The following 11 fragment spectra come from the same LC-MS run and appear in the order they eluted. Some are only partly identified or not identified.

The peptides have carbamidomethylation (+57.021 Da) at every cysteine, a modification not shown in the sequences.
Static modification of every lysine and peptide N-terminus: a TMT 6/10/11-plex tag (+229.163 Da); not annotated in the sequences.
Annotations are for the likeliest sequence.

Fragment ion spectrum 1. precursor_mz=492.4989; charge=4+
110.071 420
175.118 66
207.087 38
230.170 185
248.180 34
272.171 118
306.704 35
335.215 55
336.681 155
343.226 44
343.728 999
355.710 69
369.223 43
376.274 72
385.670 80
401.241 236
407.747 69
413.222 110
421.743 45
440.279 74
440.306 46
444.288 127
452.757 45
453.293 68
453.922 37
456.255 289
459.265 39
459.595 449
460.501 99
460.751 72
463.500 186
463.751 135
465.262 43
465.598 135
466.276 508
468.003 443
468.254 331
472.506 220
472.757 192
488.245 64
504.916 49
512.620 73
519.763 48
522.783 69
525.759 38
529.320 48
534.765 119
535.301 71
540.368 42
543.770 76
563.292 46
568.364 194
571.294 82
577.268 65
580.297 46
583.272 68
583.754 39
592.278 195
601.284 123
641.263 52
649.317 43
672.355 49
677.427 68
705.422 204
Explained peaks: {"y1": 376.274, "y4++": 343.728, "y5++": 401.241, "y7++": 522.783, "y8++": 580.297, "b8++": 583.754, "b9++": 641.263, "y3-NH3++": 306.704, "y4-NH3++": 335.215, "y8-H2O++": 571.294, "b2-NH3": 440.279, "b5-H3PO4++": 355.710, "b6-H3PO4++": 413.222, "b8-H3PO4++": 534.765, "b9-H3PO4++": 592.278, "precursor-H3PO4++++": 468.003, "precursor-NH3++++": 488.245, "intact tag": 230.170, "precursor-H3PO4++++ M+1": 468.254}
Candidate: ARPSS(ph)DQDDGPRK, 55%; else ARPS(ph)SDQDDGPRK, 30%
Too few site-determining ions to place the modification firmly.
Protein: Eukaryotic translation initiation factor 4B (eif4bb, F1Q8G3) | Measured neutral mass: 1965.966 Da

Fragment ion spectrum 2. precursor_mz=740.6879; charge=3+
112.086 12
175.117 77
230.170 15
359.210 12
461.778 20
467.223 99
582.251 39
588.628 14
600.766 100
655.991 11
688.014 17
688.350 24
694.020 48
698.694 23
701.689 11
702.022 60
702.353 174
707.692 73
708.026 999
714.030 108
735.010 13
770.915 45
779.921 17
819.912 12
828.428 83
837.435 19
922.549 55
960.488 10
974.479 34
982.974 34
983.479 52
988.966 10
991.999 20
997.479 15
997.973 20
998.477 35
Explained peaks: {"y1": 175.117, "y3": 467.223, "y4": 582.251, "y9++": 600.766, "b1": 359.210, "b9++": 819.912, "b4-H3PO4": 922.549, "b4-H3PO4++": 461.778, "b9-H3PO4++": 770.915, "b10-H3PO4++": 828.428, "b12-H3PO4++": 974.479, "precursor-H3PO4+++": 708.026, "precursor-NH3+++": 735.010, "imm. R-NH3": 112.086, "intact tag": 230.170}
Candidate: EKHS(ph)PSRYDDYER, 90%
Protein: Serine/arginine-rich splicing factor 12 isoform X1 (srsf10a, A0AC58HIA3) | Measured neutral mass: 2219.042 Da | Stretches of unproven order: K2-S4, P5-D9, Y11-E12

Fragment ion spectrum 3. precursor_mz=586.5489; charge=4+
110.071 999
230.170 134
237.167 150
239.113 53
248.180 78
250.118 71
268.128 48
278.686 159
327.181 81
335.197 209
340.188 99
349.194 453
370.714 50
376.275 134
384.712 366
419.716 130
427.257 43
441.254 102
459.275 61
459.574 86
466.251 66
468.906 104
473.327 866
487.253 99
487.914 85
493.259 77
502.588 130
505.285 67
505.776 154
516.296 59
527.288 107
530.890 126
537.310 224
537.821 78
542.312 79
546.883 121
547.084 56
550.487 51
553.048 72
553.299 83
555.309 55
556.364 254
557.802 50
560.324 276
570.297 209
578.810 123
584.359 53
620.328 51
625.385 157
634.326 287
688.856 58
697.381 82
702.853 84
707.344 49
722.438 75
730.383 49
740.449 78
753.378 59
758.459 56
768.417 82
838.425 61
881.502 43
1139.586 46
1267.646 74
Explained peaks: {"y1": 376.275, "y2": 473.327, "y2++": 237.167, "y5": 838.425, "y5++": 419.716, "b2": 459.275, "b3": 560.324, "b4": 697.381, "b4++": 349.194, "b5": 768.417, "b5++": 384.712, "b6": 881.502, "b6++": 441.254, "b7++": 505.776, "b8": 1139.586, "b8++": 570.297, "b9": 1267.646, "b9++": 634.326, "b10++": 702.853, "b10+++": 468.906, "b11++": 753.378, "b11+++": 502.588, "y3-H3PO4": 556.364, "y3-H3PO4++": 278.686, "y5-H3PO4": 740.449, "b3-H2O": 542.312, "b4-H2O++": 340.188, "int TH": 239.113, "imm. H": 110.071, "intact tag": 230.170}
Candidate: QTTHAIEEQHTPST(ph)PK, 98%
Protein: Extended synaptotagmin-1 isoform X1 (esyt1b, A0A8N7T8M6) | Measured neutral mass: 2342.166 Da | Stretches of unproven order: Q1-T2, P12-T14

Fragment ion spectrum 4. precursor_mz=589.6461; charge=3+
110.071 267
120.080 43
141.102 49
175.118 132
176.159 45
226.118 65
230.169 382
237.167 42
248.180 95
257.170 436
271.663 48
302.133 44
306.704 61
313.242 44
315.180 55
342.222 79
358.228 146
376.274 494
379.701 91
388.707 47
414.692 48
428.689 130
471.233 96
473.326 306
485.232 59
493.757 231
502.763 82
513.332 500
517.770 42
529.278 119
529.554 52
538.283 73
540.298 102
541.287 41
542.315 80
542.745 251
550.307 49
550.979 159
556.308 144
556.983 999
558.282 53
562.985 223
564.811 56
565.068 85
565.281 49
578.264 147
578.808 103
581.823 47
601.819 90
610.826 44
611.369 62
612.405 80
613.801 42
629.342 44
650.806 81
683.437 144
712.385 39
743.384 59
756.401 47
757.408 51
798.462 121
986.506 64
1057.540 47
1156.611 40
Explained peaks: {"y1": 376.274, "y2": 513.332, "y2++": 257.170, "y3": 612.405, "y3++": 306.704, "y4": 683.437, "y4++": 342.222, "y5": 798.462, "b5++": 428.689, "b6++": 485.232, "b7++": 542.745, "b8++": 578.264, "b3-H3PO4++": 271.663, "b4-H3PO4++": 315.180, "b5-H3PO4++": 379.701, "b7-H3PO4": 986.506, "b7-H3PO4++": 493.757, "b8-H3PO4": 1057.540, "b8-H3PO4++": 529.278, "b9-H3PO4": 1156.611, "b9-H3PO4++": 578.808, "precursor-H3PO4+++": 556.983, "imm. H": 110.071, "intact tag": 230.169}
Candidate: RSS(ph)SEIDAVHK, 45%; else RS(ph)SSEIDAVHK, 40%; else RSSS(ph)EIDAVHK, 10%
Too few site-determining ions to place the modification firmly.
Protein: [histone H3]-lysine(36) N-trimethyltransferase (setd2, F1QJI9) | Measured neutral mass: 1765.916 Da

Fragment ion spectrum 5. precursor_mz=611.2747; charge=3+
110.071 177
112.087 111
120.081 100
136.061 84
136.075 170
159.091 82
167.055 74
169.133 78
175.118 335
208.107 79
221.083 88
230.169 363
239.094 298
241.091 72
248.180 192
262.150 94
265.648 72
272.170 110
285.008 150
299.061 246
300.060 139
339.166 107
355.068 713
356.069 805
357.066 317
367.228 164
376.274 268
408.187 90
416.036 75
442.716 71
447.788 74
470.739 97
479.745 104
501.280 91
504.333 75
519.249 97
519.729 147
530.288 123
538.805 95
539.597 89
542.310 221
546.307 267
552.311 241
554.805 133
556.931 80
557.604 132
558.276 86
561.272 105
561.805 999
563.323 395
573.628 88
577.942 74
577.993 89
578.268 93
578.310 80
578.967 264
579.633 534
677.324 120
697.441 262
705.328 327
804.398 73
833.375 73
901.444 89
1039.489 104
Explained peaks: {"y1": 175.118, "y2": 262.150, "y4": 519.249, "y5": 705.328, "y6": 804.398, "y7": 901.444, "b1": 367.228, "b2": 530.288, "b2++": 265.648, "b3": 677.324, "b3++": 339.166, "y7-NH3++": 442.716, "b5-H3PO4": 833.375, "imm. H": 110.071, "imm. R-NH3": 112.087, "imm. Y": 136.075, "imm. W": 159.091, "intact tag": 230.169}
Candidate: HYM(ox)SS(ph)PVWQESR, 80%; else HYM(ox)S(ph)SPVWQESR, 20%
Too few site-determining ions to place the modification firmly.
Protein: Si:ch211-191a24.3 isoform X1 (tns3.2, A0AB32TFI3) | Measured neutral mass: 1830.802 Da

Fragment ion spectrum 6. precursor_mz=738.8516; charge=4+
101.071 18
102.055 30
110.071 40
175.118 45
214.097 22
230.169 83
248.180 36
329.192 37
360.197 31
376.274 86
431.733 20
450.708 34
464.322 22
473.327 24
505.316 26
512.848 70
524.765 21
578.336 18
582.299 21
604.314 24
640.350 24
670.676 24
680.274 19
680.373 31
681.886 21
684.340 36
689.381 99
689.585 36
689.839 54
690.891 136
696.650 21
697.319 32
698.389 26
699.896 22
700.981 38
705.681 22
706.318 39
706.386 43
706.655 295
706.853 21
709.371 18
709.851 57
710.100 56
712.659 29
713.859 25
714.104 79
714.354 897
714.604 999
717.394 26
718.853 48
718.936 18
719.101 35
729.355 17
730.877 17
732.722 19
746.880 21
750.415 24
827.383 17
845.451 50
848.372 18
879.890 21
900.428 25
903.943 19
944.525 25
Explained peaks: {"y1": 376.274, "y2": 505.316, "y5": 750.415, "b5++": 431.733, "b7++": 524.765, "y12-H3PO4++": 746.880, "y15-H3PO4++": 903.943, "precursor-H3PO4++++": 714.354, "imm. Q": 101.071, "imm. E": 102.055, "intact tag": 230.169, "precursor-H3PO4++++ M+1": 714.604}
Candidate: RSPYEGEGQEEGSRS(ph)MLSSAEK, 45%; else RSPYEGEGQEEGS(ph)RSMLSSAEK, 40%
Too few site-determining ions to place the modification firmly.
Protein: MAP/microtubule affinity-regulating kinase 3 (mark2b, A0A8M3BAY8) | Measured neutral mass: 2951.377 Da

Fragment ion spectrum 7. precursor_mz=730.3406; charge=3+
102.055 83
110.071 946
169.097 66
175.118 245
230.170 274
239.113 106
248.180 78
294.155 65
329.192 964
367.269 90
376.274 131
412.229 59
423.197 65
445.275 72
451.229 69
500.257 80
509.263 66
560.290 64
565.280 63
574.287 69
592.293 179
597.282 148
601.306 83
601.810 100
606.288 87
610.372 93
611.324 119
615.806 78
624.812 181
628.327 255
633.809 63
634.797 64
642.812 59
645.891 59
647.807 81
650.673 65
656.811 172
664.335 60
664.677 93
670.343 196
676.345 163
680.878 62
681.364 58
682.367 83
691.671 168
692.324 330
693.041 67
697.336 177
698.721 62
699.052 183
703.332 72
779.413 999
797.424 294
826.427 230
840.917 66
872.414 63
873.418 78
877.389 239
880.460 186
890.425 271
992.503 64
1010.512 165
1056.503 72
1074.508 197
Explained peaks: {"y1": 175.118, "y3": 329.192, "y9": 877.389, "b3": 692.324, "b5": 890.425, "b7": 1074.508, "b8++": 606.288, "b9++": 656.811, "y4-H3PO4": 412.229, "y7-H3PO4": 611.324, "y8-H3PO4": 682.367, "y9-H3PO4": 779.413, "y10-H3PO4": 880.460, "y11-H3PO4++": 509.263, "y13-H3PO4++": 601.306, "b3-CH4SO": 628.327, "b5-CH4SO": 826.427, "b5-H2O": 872.414, "b7-CH4SO": 1010.512, "b7-H2O": 1056.503, "b8-H2O++": 597.282, "b9-H2O++": 647.807, "a3": 664.335, "int PA": 169.097, "int HT": 239.113, "int TPSH": 423.197, "imm. E": 102.055, "imm. H": 110.071, "intact tag": 230.170, "y13-H3PO4++ M+1": 601.810}
Candidate: M(ox)WEPTPSHTPAGAAT(ph)PGR, 99%
Protein: Splicing factor 3B subunit 1 (sf3b1, F1QQZ1) | Measured neutral mass: 2188.000 Da | Stretches of unproven order: M1-E3, P4-T5, P6-S7, P10-T15, P16-G17

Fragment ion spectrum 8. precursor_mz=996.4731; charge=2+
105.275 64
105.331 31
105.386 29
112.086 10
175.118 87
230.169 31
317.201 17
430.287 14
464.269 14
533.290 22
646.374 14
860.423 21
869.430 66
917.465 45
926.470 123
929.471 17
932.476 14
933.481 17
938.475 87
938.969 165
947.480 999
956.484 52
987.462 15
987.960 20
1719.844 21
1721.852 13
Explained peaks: {"y1": 175.118, "y3": 430.287, "b1": 317.201, "b2": 464.269, "b3-H3PO4": 533.290, "b4-H3PO4": 646.374, "b14-H3PO4": 1719.844, "b14-H3PO4++": 860.423, "precursor-H3PO4++": 947.480, "precursor-H2O++": 987.462, "precursor-NH3++": 987.960, "imm. R-NH3": 112.086, "intact tag": 230.169}
Candidate: SFS(ph)LSQSGSNEEVRR, 60%; else SFSLS(ph)QSGSNEEVRR, 10%; else SFSLSQSGS(ph)NEEVRR, 10%; else SFSLSQS(ph)GSNEEVRR, 5%
Too few site-determining ions to place the modification firmly.
Protein: Huntingtin (htt, A0A8M3AIT6) | Measured neutral mass: 1990.932 Da

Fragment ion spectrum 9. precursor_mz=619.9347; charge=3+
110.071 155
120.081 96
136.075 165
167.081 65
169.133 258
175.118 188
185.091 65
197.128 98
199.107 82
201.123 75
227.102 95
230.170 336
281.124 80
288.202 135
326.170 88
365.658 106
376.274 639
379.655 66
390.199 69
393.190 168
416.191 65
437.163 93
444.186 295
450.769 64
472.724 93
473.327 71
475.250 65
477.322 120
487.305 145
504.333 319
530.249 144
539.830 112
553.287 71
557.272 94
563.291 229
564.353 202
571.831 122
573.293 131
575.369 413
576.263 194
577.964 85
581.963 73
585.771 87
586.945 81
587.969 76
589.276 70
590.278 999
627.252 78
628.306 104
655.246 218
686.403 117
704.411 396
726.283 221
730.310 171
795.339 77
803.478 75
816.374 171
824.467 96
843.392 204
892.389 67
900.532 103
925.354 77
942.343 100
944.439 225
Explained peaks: {"y1": 175.118, "y3": 393.190, "y4": 530.249, "b3": 475.250, "b4": 590.278, "b6": 816.374, "y6-H3PO4": 730.310, "y6-H3PO4++": 365.658, "y7-H3PO4": 843.392, "y8-H3PO4": 944.439, "y8-H3PO4++": 472.724, "y10-H3PO4++": 585.771, "imm. H": 110.071, "intact tag": 230.170}
Candidate: MGGDPETLS(ph)MHSMR, 99%
Protein: Plakophilin-3a isoform X1 (pkp3a, A0AC58IUL9) | Measured neutral mass: 1856.782 Da | Stretches of unproven order: M1-G3, P5-E6, T7-M10, S12-M13

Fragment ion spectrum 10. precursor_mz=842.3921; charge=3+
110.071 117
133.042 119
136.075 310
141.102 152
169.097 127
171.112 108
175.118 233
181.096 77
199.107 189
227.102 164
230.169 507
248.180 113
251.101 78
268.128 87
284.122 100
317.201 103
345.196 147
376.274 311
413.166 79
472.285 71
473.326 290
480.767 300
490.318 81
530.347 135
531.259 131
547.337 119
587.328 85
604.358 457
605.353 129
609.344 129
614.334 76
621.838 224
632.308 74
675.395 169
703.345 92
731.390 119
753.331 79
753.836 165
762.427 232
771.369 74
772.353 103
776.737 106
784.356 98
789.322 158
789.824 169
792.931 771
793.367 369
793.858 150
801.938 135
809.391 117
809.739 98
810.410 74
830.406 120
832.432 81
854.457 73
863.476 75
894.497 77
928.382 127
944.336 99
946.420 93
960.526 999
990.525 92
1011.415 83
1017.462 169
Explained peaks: {"y1": 376.274, "y2": 490.318, "y3": 547.337, "y4": 604.358, "y5": 675.395, "y6": 762.427, "y7": 863.476, "y8": 960.526, "y8++": 480.767, "b1": 317.201, "b6": 928.382, "y4-NH3": 587.328, "b4-H3PO4": 614.334, "b6-H3PO4": 830.406, "b7-H2O": 1011.415, "imm. C(cam)": 133.042, "imm. Y": 136.075, "intact tag": 230.169}
Candidate: SVS(ph)ETDTNYCVPTSAGGNK, 80%; else SVSET(ph)DTNYCVPTSAGGNK, 20%
Too few site-determining ions to place the modification firmly.
Protein: GRB2-associated-binding protein 1 isoform X1 (gab1, A0A8M6YUV9) | Measured neutral mass: 2524.154 Da

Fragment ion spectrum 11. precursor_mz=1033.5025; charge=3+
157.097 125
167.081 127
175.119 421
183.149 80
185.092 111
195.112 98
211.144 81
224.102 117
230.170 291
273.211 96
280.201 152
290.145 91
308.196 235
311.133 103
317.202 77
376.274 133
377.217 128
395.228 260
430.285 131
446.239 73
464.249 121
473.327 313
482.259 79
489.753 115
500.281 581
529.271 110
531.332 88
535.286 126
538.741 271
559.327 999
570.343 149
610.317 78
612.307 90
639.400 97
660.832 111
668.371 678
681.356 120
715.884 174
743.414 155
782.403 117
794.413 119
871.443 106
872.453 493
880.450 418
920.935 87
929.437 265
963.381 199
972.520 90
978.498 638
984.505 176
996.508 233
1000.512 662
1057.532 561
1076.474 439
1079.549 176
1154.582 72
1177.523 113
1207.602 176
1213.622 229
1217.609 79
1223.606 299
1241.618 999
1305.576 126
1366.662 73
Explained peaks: {"y1": 175.119, "y2": 290.145, "y4": 500.281, "y6": 668.371, "y10": 1076.474, "y10++": 538.741, "y11": 1177.523, "y13": 1305.576, "y19++": 929.437, "b1": 317.202, "b2": 430.285, "b3": 559.327, "b5": 743.414, "b6": 872.453, "b7": 1000.512, "b8": 1057.532, "b9": 1154.582, "b10": 1241.618, "y8-H3PO4": 794.413, "y10-H3PO4": 978.498, "y10-H3PO4++": 489.753, "y11-H3PO4": 1079.549, "y13-H3PO4": 1207.602, "y19-H3PO4++": 880.450, "b10-H2O": 1223.606, "a3": 531.332, "a7": 972.520, "a10": 1213.622, "int PS-CO": 157.097, "int PS-H2O": 167.081, "int PL-CO": 183.149, "int PS": 185.092, "int PP": 195.112, "int PL": 211.144, "int PPL": 308.196, "int SPPL": 395.228, "int PPLSS": 482.259, "intact tag": 230.170}
Candidate: SLEPSEQGPSPPLSSAGATPSGS(ph)PAPLDR, 98%
Protein: Histone-lysine N-methyltransferase 2C (kmt2ca, A0A8M2B9E0) | Measured neutral mass: 3097.486 Da | Stretches of unproven order: P4-S5, P11-A16, G17-A18, P20-S23, P24-A25, P26-L27

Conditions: The sample was prepared from Danio rerio. The study asks how loss of the fatty acid elongase elovl6 rewires lipid and glucose metabolism in zebrafish liver. Livers of wild-type and elovl6 knockout fish (three fish pooled per sample, three samples per genotype) were analysed by transcriptomics, TMT proteomics and TMT phosphoproteomics. These runs are high-pH fractions of one TMT-labelled, phosphopeptide-enriched pool holding both genotypes. Experimental condition: material: liver; extract: IMAC phosphopeptide enrichment; tmt mix: wild type and elovl6 knockout livers. Enzyme: trypsin. These are HCD spectra acquired on Q Exactive Plus.